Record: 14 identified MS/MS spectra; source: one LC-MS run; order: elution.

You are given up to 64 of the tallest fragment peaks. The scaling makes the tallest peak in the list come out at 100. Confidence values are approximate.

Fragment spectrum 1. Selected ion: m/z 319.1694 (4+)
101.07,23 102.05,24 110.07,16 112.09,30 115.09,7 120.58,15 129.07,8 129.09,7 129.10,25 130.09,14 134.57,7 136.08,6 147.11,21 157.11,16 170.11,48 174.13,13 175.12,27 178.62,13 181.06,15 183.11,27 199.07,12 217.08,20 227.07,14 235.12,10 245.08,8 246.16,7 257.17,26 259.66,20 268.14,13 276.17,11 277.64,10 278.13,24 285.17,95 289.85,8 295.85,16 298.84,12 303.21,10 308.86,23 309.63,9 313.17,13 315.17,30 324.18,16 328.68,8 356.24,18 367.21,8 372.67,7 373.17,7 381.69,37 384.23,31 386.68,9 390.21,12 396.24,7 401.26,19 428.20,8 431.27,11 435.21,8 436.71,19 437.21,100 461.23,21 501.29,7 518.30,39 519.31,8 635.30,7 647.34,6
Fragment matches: 101.07 = imm(Q), 102.05 = imm(E), 112.09 = imm(R-17), 129.10 = y1-18, 130.09 = y1-17, 134.57 = b2-17^2+, 147.11 = y1, 199.07 = internal ES-18, 217.08 = internal ES, 227.07 = internal DE-18, 245.08 = internal DE, 257.17 = a2, 259.66 = y4^2+, 268.14 = b2-17, 285.17 = b2, 303.21 = y2, 315.17 = y5-18^2+, 324.18 = y5^2+, 356.24 = a3, 367.21 = b3-17, 373.17 = y6-17^2+, 381.69 = y6^2+, 384.23 = b3, 431.27 = y3, 436.71 = y7-18^2+, 437.21 = y7-17^2+, 518.30 = y4, 647.34 = y5
Candidate: RQVQDESQRK
Reliability: 0.99
Mods: none
Chemical formula: C50H88N20O19
Source protein: Plectin (PLEC, Q15149)
Location: 1638-1647
Protein's organism: Homo sapiens

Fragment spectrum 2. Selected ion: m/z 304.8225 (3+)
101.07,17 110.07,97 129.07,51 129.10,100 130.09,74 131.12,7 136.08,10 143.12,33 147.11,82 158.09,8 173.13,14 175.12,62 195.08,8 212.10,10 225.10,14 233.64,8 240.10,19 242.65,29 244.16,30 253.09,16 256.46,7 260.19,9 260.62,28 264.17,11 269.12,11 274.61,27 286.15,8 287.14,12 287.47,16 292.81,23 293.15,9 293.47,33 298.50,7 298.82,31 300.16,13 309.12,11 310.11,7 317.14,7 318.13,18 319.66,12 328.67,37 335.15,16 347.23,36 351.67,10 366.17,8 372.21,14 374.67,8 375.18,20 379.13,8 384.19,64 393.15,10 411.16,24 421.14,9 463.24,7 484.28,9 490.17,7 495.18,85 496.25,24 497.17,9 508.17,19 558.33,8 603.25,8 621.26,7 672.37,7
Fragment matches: 101.07 = a1, 110.07 = imm(H), 129.10 = y1-18, 130.09 = y1-17, 147.11 = y1, 225.10 = internal HS, 233.64 = y4-18^2+, 240.10 = b2-17, 242.65 = y4^2+, 253.09 = internal DH, 260.19 = y2, 274.61 = b5-18^2+, 286.15 = a3, 298.82 = precursor-18^3+, 300.16 = y5^2+, 310.11 = internal GDH, 318.13 = b6-18^2+, 319.66 = y6-18^2+, 328.67 = y6^2+, 347.23 = y3, 374.67 = b7-18^2+, 384.19 = y7-17^2+, 411.16 = b4-18, 484.28 = y4
Candidate: QQGDHSLK
Reliability: 0.99
Mods: none
Chemical formula: C37H61N13O14
Source protein: Splicing factor 3B subunit 2 (SF3B2, Q13435)
Location: 166-173
Protein's organism: Homo sapiens

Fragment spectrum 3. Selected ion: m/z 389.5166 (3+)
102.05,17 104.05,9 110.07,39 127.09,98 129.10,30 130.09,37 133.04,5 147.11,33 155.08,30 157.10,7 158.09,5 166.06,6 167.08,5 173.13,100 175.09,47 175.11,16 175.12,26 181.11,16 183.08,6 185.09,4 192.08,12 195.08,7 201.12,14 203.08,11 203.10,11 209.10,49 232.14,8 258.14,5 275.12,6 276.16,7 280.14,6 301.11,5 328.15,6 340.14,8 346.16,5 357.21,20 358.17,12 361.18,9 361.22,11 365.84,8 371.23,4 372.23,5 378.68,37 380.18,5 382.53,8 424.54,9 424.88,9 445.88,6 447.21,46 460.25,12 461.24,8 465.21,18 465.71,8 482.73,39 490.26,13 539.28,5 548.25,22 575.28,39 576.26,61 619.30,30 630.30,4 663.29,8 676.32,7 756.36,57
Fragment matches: 102.05 = imm(E), 104.05 = imm(M), 110.07 = imm(H), 158.09 = y1-17, 175.09 = a2, 175.12 = y1, 203.08 = b2, 340.14 = internal MAH, 346.16 = internal AHH, 361.22 = y3, 365.84 = y9^3+, 378.68 = y6^2+, 447.21 = y7^2+, 482.73 = y8^2+, 490.26 = y4, 548.25 = y9^2+, 619.30 = y5, 756.36 = y6
Candidate: AMAHHEESVR
Reliability: 0.99
Mods: none
Chemical formula: C47H75N17O16S

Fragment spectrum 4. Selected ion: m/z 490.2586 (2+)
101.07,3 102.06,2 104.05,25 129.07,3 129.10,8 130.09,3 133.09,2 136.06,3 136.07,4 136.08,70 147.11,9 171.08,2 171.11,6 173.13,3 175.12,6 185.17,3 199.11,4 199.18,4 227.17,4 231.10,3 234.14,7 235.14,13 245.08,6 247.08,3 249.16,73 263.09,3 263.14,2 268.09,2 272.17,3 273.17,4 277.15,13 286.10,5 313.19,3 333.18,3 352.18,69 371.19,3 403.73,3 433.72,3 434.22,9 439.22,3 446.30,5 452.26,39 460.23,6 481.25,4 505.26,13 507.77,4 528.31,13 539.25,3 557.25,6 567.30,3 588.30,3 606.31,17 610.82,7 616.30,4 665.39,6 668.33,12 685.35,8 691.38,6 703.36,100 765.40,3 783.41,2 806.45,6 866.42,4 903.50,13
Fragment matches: 130.09 = y1-17, 136.08 = imm(Y), 147.11 = y1, 171.11 = internal PT-28, 199.11 = internal PT, 249.16 = a2, 277.15 = b2, 333.18 = y3, 352.18 = y7^2+, 371.19 = internal PTAT, 433.72 = y8^2+, 434.22 = y4, 481.25 = precursor-18^2+, 505.26 = y5, 557.25 = internal PTATGE, 588.30 = y6-18, 606.31 = y6, 685.35 = y7-18, 703.36 = y7, 866.42 = y8
Candidate: IYPTATGEK
Reliability: 0.99
Mods: none
Chemical formula: C44H70N10O15
Source protein: Tyrosine-protein phosphatase non-receptor type 12 (PTPN12, Q05209)
Location: 47-55
Protein's organism: Homo sapiens

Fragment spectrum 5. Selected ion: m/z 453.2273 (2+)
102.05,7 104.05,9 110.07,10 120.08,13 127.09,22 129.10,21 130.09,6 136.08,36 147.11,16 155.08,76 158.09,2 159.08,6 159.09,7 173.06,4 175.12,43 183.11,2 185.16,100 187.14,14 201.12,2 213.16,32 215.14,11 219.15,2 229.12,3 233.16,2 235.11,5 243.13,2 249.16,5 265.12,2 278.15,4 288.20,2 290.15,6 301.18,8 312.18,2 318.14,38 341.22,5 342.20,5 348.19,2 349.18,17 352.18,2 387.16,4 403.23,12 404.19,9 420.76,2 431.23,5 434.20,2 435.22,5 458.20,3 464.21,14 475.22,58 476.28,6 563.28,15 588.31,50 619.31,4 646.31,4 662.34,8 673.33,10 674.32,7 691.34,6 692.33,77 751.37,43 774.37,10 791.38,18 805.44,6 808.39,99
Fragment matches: 127.09 = a2, 136.08 = imm(Y), 155.08 = b2, 158.09 = y1-17, 175.12 = y1, 290.15 = y2, 318.14 = b3, 348.19 = internal YLA, 387.16 = y3-17, 403.23 = a4, 404.19 = y3, 431.23 = b4, 458.20 = y4-17, 475.22 = y4, 588.31 = y5, 751.37 = y6, 808.39 = y7
Candidate: PGYLANDR
Reliability: 0.99
Mods: none
Chemical formula: C39H60N12O13
Source protein: Radixin (RDX, P35241)
Location: 144-151
Protein's organism: Homo sapiens

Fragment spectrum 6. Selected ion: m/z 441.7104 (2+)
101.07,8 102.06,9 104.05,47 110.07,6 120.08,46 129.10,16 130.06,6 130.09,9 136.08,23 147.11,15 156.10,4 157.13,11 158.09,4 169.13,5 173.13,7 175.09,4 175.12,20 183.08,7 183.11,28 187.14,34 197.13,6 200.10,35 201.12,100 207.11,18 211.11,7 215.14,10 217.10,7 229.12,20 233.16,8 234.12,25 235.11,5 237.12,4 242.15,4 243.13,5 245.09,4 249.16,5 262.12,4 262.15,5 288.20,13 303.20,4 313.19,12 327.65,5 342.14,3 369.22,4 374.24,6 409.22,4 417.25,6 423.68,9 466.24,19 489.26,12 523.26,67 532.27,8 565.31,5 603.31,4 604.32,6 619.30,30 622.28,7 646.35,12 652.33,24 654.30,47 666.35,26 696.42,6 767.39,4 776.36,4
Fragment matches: 102.06 = a1, 104.05 = imm(M), 120.08 = imm(F), 158.09 = y1-17, 175.12 = y1, 201.12 = a2, 207.11 = internal FS-28, 211.11 = b2-18, 217.10 = internal FS-18, 229.12 = b2, 235.11 = internal FS, 262.15 = y2, 327.65 = y6^2+, 342.14 = b3-18, 409.22 = y3, 466.24 = y4, 523.26 = y5, 654.30 = y6
Candidate: EVMGGFSR
Reliability: 0.99
Mods: none
Chemical formula: C37H59N11O12S
Source protein: Rho guanine nucleotide exchange factor 5 (ARHGEF5, Q12774)
Location: 1077-1084
Protein's organism: Homo sapiens

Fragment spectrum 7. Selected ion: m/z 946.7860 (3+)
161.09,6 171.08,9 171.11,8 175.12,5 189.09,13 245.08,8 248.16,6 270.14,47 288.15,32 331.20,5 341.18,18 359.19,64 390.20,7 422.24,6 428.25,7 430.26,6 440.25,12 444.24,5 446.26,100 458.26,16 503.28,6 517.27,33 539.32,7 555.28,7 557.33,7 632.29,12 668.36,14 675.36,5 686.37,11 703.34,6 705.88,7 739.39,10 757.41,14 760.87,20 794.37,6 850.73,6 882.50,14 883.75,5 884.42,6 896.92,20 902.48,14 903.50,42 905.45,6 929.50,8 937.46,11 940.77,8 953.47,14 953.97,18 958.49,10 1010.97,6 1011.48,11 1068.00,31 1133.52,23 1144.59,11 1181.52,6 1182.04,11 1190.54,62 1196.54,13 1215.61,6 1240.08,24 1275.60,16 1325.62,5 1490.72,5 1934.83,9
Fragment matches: 161.09 = a2, 171.08 = b2-18, 171.11 = internal VA, 189.09 = b2, 245.08 = internal ED, 248.16 = y2, 270.14 = b3-18, 288.15 = b3, 331.20 = y3-18, 341.18 = b4-18, 359.19 = b4, 428.25 = y4-18, 430.26 = a5, 440.25 = b5-18, 446.26 = y4, 458.26 = b5, 555.28 = b6-17, 703.34 = b7, 739.39 = y7-18, 757.41 = y7, 760.87 = y13^2+, 850.73 = y23^3+, 883.75 = y24^3+, 896.92 = y16^2+, 940.77 = precursor-17^3+, 953.47 = y17^2+, 953.97 = y17^2+ isotope, 1010.97 = y18^2+, 1011.48 = y18^2+ isotope, 1068.00 = y19^2+, 1133.52 = y20^2+, 1182.04 = y21-17^2+, 1190.54 = y21^2+, 1196.54 = b22^2+, 1240.08 = y22^2+, 1275.60 = y23^2+
Candidate: STVAVNMNDLGSQPHEDREPVDPTTK via the M+1 peak
Reliability: 0.90
Mods: none
Chemical formula: C117H189N35O45S
Source protein: Inositol 1,4,5-trisphosphate-gated calcium channel ITPR3 (ITPR3, Q14573)
Location: 1802-1827
Protein's organism: Homo sapiens

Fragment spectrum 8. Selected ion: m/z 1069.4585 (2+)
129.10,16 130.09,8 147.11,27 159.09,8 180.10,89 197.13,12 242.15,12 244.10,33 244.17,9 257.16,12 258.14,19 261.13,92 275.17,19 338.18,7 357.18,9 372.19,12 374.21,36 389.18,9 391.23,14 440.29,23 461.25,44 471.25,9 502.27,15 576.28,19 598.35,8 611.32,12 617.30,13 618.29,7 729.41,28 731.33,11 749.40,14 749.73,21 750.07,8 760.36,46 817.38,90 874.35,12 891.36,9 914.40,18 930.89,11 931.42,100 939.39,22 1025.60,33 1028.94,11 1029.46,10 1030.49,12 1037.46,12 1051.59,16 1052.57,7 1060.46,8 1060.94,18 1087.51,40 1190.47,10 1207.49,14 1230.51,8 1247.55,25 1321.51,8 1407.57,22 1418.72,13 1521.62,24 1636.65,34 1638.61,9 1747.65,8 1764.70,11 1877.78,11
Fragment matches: 129.10 = y1-18, 130.09 = y1-17, 147.11 = y1, 159.09 = imm(W), 197.13 = b2-64, 242.15 = internal LQ, 257.16 = y2-18, 258.14 = y2-17, 261.13 = b2, 275.17 = y2, 357.18 = internal LQD, 374.21 = b3, 389.18 = internal M[Oxidation]LQ, 461.25 = y3, 502.27 = b4, 576.28 = y4, 617.30 = b5, 731.33 = b6, 760.36 = y6, 817.38 = y7, 874.35 = b7-17, 891.36 = b7, 914.40 = y8-17, 930.89 = y16-17^2+, 931.42 = y8, 939.39 = y16^2+, 1030.49 = y9, 1037.46 = precursor-64^2+, 1060.46 = precursor-18^2+, 1060.94 = precursor-17^2+, 1087.51 = y10, 1190.47 = b10-17, 1207.49 = b10, 1230.51 = y11-17, 1247.55 = y11, 1407.57 = y12, 1521.62 = y13, 1636.65 = y14, 1764.70 = y15, 1877.78 = y16
Candidate: LM[Oxidation]LQDNC[Carbamidomethyl]C[Carbamidomethyl]GVNGPSDWQK
Reliability: 0.99
Mods: oxidation on M2, carbamidomethylation on C7 and carbamidomethylation on C8
Chemical formula: C87H136N26O31S3
Source protein: Uroplakin-1b (UPK1B, O75841)
Location: 153-170
Protein's organism: Homo sapiens

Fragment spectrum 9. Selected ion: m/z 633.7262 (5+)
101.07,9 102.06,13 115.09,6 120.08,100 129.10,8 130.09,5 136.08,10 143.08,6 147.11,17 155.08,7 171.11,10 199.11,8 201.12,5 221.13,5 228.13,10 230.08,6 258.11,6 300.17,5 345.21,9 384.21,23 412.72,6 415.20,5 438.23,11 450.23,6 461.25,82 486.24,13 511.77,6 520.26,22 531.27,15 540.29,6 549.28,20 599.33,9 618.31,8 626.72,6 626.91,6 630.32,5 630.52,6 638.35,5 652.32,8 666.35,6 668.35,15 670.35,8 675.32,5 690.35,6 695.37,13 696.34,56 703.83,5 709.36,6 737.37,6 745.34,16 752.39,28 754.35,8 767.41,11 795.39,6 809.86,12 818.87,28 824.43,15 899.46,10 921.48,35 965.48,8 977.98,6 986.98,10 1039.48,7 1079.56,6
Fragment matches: 101.07 = imm(Q), 102.06 = imm(E), 120.08 = imm(F), 155.08 = internal PG, 171.11 = internal LG, 199.11 = internal PT, 201.12 = internal LS, 228.13 = internal NL, 258.11 = internal QE, 300.17 = y5^2+, 384.21 = y7^2+, 412.72 = y8^2+, 461.25 = y9^2+, 486.24 = y4, 511.77 = y10^2+, 531.27 = b5-18, 540.29 = y11^2+, 549.28 = b5, 599.33 = y5, 630.32 = precursor-17^5+, 630.52 = precursor-17^5+ isotope, 668.35 = a6, 670.35 = y6, 696.34 = b6, 709.36 = y14-17^2+, 767.41 = y7, 824.43 = y8, 921.48 = y9, 977.98 = b17-18^2+, 986.98 = b17^2+, 1079.56 = y11
Candidate: RTGFSFPTQEPRPQTQNLGTPGPALSHSR
Reliability: 0.90
Mods: none
Chemical formula: C137H214N44O43
Source protein: Vinexin (SORBS3, O60504)
Location: 566-594
Protein's organism: Homo sapiens

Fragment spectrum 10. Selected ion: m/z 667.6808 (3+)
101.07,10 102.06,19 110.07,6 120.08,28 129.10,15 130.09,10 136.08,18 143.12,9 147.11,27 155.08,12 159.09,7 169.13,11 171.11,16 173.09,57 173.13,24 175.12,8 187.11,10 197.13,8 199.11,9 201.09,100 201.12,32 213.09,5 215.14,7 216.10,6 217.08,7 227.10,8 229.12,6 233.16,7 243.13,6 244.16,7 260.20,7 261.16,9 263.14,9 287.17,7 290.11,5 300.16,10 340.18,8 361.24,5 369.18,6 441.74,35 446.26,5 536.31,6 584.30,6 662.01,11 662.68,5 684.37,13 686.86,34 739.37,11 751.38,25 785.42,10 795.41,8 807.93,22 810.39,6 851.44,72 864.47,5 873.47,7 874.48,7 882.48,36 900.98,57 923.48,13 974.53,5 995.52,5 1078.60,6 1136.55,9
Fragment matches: 101.07 = imm(Q), 102.06 = imm(E), 129.10 = y1-18, 130.09 = y1-17, 147.11 = y1, 173.09 = a2, 173.13 = internal SL-28, 187.11 = internal VS, 197.13 = internal TL-18, 199.11 = internal EP-28, 201.09 = b2, 201.12 = internal SL, 215.14 = internal TL, 227.10 = internal EP, 229.12 = internal EV, 243.13 = internal LE, 260.20 = y2, 300.16 = b3, 340.18 = internal LEP, 361.24 = y3, 369.18 = b4-18, 662.01 = precursor-17^3+, 686.86 = y11^2+, 751.38 = y12^2+, 807.93 = y13^2+, 851.44 = y14^2+, 900.98 = y15^2+
Candidate: AEVSLEPLRQMEQETLK
Reliability: 0.99
Mods: none
Chemical formula: C85H145N23O30S
Source protein: Ciliary rootlet coiled-coil protein 2 (CROCC2, H7BZ55)
Location: 1508-1524
Protein's organism: Homo sapiens

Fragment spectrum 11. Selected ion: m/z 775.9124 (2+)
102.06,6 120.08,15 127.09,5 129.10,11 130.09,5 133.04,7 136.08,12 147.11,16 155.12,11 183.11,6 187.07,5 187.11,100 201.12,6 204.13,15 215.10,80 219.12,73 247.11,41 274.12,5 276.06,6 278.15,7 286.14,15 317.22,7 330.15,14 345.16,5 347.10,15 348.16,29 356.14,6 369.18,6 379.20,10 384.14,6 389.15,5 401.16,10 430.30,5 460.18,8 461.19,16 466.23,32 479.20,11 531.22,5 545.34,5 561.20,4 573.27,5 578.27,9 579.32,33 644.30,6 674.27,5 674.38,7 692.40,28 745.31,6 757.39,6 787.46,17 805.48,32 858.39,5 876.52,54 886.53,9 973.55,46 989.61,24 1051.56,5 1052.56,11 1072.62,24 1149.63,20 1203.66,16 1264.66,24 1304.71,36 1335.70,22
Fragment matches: 102.06 = imm(E), 129.10 = y1-18, 130.09 = y1-17, 147.11 = y1, 183.11 = b2-64, 187.11 = y2-17, 201.12 = internal VT, 204.13 = y2, 219.12 = a2, 247.11 = b2, 317.22 = y3, 330.15 = b3-18, 348.16 = b3, 430.30 = y4, 461.19 = b4-18, 479.20 = b4, 578.27 = b5, 787.46 = y7, 886.53 = y8, 973.55 = y9, 1072.62 = y10, 1203.66 = y11, 1304.71 = y12
Candidate: M[Oxidation]VTMVSVLEDLIGK
Reliability: 0.99
Mods: oxidation on M1
Chemical formula: C67H119N15O22S2
Source protein: CDK5 regulatory subunit-associated protein 3 (CDK5RAP3, Q96JB5)
Location: 398-411
Protein's organism: Homo sapiens

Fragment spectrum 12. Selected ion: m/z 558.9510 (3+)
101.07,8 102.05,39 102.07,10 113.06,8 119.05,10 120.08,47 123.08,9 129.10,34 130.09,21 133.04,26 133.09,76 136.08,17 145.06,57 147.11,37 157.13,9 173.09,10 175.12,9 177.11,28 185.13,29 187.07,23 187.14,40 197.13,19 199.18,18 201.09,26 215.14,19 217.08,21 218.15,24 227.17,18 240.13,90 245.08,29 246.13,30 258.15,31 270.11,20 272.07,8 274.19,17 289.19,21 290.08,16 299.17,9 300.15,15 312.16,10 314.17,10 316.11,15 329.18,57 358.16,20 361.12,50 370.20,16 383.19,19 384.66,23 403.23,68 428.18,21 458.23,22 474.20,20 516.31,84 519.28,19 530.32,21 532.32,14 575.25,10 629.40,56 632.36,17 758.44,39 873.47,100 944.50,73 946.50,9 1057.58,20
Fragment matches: 102.05 = imm(E), 129.10 = y1-18, 130.09 = y1-17, 133.04 = imm(C(cam)), 145.06 = b1, 147.11 = y1, 157.13 = internal IA-28, 173.09 = internal AE-28, 185.13 = internal IA, 187.07 = internal AD, 199.18 = internal LI-28, 201.09 = internal AE, 217.08 = internal DE-28, 218.15 = y2, 227.17 = internal LI, 240.13 = b2-18, 245.08 = internal DE, 258.15 = b2, 272.07 = internal EC[Carbamidomethyl]-18, 289.19 = y3, 290.08 = internal EC[Carbamidomethyl], 299.17 = internal INA, 300.15 = internal LAD, 314.17 = internal IAE, 316.11 = internal ADE, 329.18 = b3, 358.16 = internal DEL, 361.12 = internal AEC[Carbamidomethyl], 403.23 = y4, 458.23 = b4, 474.20 = internal IAEC[Carbamidomethyl], 516.31 = y5, 629.40 = y6, 758.44 = y7, 873.47 = y8, 944.50 = y9, 1057.58 = y10
Candidate: [Carbamyl]-TIAEC[Carbamidomethyl]LADELINAAK
Reliability: 0.99
Mods: carbamylation on the N-terminus and carbamidomethylation on C5
Chemical formula: C70H119N19O26S
Source protein: Small ribosomal subunit protein uS7 (RPS5, P46782)
Location: 168-182
Protein's organism: Homo sapiens

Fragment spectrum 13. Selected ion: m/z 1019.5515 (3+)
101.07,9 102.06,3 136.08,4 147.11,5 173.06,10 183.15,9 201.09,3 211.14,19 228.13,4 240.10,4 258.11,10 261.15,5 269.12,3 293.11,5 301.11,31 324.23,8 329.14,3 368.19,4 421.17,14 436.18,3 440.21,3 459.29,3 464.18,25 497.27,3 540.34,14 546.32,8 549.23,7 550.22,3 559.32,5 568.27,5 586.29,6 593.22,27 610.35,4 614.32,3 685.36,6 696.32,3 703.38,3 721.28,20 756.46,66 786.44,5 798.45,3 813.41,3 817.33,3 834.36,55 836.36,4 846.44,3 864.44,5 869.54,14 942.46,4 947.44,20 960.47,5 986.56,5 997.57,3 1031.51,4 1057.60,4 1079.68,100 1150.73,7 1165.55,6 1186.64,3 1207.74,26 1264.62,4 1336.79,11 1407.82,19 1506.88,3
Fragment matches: 101.07 = imm(Q), 102.06 = imm(E), 136.08 = imm(Y), 147.11 = y1, 173.06 = b1, 183.15 = internal PI-28, 201.09 = internal AE, 211.14 = internal PI, 228.13 = internal VQ, 240.10 = internal EQ-18, 258.11 = internal EQ, 293.11 = internal YE, 301.11 = b2, 324.23 = internal PII, 329.14 = internal AEGA, 421.17 = internal QYE, 436.18 = a3, 459.29 = y4, 464.18 = b3, 497.27 = internal PISAQ, 540.34 = y10^2+, 546.32 = y5, 549.23 = internal QYEQ, 593.22 = b4, 610.35 = internal PISAQL, 721.28 = b5, 756.46 = y7, 817.33 = b6-17, 834.36 = b6, 869.54 = y8, 947.44 = b7, 1079.68 = y10, 1165.55 = b9, 1207.74 = y12, 1264.62 = b10, 1336.79 = y13, 1407.82 = y14, 1506.88 = y15
Candidate: [Carbamyl]-EQYEQILAFVQGTVAEGAPIIPISAQLK
Reliability: 0.99
Mods: carbamylation on the N-terminus
Chemical formula: C139H222N34O43

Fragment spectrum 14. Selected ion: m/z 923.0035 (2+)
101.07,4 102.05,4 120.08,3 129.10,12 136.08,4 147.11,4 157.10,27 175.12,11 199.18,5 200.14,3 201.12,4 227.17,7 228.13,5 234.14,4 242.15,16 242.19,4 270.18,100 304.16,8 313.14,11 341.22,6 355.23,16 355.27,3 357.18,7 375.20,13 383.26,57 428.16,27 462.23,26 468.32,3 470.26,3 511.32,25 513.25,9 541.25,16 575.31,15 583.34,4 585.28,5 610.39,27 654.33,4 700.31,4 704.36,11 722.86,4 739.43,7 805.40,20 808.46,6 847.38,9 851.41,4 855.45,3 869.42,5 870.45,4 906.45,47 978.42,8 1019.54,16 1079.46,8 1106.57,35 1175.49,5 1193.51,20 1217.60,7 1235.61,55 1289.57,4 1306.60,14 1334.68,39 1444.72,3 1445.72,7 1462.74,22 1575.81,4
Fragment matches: 101.07 = imm(Q), 102.05 = imm(E), 129.10 = a1, 157.10 = b1, 175.12 = y1, 199.18 = internal LL-28, 200.14 = internal QV-28, 201.12 = internal SL, 227.17 = internal LL, 228.13 = internal QV, 242.15 = internal LQ, 242.19 = a2, 270.18 = b2, 304.16 = y2, 341.22 = internal LQV, 355.23 = internal LLQ, 355.27 = a3, 357.18 = internal QVE, 375.20 = y3, 383.26 = b3, 462.23 = y4, 470.26 = internal LQVE, 511.32 = b4, 575.31 = y5, 610.39 = b5, 704.36 = y6, 722.86 = y13-18^2+, 739.43 = b6, 805.40 = y7, 808.46 = b7-18, 906.45 = y8, 1019.54 = y9, 1106.57 = y10, 1217.60 = y11-18, 1235.61 = y11, 1334.68 = y12, 1444.72 = y13-18, 1462.74 = y13, 1575.81 = y14
Candidate: [Carbamyl]-LLLQVESLTTELSAER
Reliability: 0.99
Mods: carbamylation on the N-terminus
Chemical formula: C79H137N21O29
Source protein: Myosin-14 (MYH14, Q7Z406)
Location: 1779-1794
Protein's organism: Homo sapiens

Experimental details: Origin (species): Homo sapiens. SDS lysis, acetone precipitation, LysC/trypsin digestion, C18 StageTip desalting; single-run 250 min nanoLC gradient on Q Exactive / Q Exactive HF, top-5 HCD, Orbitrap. Sample conditions: material: primary fallopian tube epithelial cells. Cleavage enzyme: trypsin. Tandem mass spectra were obtained by HCD.